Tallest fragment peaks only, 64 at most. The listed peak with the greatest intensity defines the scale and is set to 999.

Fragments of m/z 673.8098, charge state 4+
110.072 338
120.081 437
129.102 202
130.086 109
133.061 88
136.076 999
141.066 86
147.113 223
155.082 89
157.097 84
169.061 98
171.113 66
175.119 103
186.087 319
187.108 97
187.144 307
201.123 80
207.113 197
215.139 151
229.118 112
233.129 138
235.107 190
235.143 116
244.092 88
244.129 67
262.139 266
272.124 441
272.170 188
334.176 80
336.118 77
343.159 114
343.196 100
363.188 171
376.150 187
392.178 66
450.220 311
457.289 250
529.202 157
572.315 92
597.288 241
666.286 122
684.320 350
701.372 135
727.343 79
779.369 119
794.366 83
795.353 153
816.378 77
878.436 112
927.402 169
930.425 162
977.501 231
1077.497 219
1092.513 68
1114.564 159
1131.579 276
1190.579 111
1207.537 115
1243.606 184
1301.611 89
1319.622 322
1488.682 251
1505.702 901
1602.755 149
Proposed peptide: ANIDDHIVVHEFDPYDQSFSTDK, 0.99
Elemental formula: C119H170N30O42
Monoisotopic mass: 2691.2089 Da
Precursor mass error: +0.4 ppm
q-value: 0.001
Residues the ladder does not order: A1-N2, I3-H6, F12-D13, D16-Q17
Peak labels: 110.072 [H immonium], 120.081 [F immonium], 129.102 [y1-H2O+], 130.086 [y1-NH3+], 136.076 [Y immonium], 147.113 [y1+], 169.061 [b2-NH3+], 186.087 [b2+], 201.123 [int ID-CO], 207.113 [int SF-CO], 229.118 [int ID], 235.107 [int SF], 244.092 [int DQ], 244.129 [y2-H2O+], 262.139 [y2+], 343.159 [int NID], 363.188 [y3+], 376.150 [int DPY], 450.220 [y4+], 529.202 [int HEFD], 597.288 [y5+], 666.286 [b6+], 684.320 [y6+], 779.369 [b7+], 794.366 [y7-H2O+], 795.353 [y7-NH3+], 878.436 [b8+], 927.402 [y8+], 977.501 [b9+], 1114.564 [b10+], 1207.537 [b21-NH3++], 1243.606 [b11+], 1488.682 [b13-NH3+], 1505.702 [b13+], 1602.755 [b14+]

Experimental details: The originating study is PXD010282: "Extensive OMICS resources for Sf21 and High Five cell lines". The study's record names Spodoptera frugiperda and Trichoplusia ni. Sample details: strain: Sf21; material: cells; extract: tryptic peptides, high pH reversed-phase prefractionated; method: MaxQuant Andromeda peak list, HCD FTMS. Proteins were digested with trypsin. Fragment m/z values are singly charged equivalents where a charge could be assigned, and as recorded otherwise.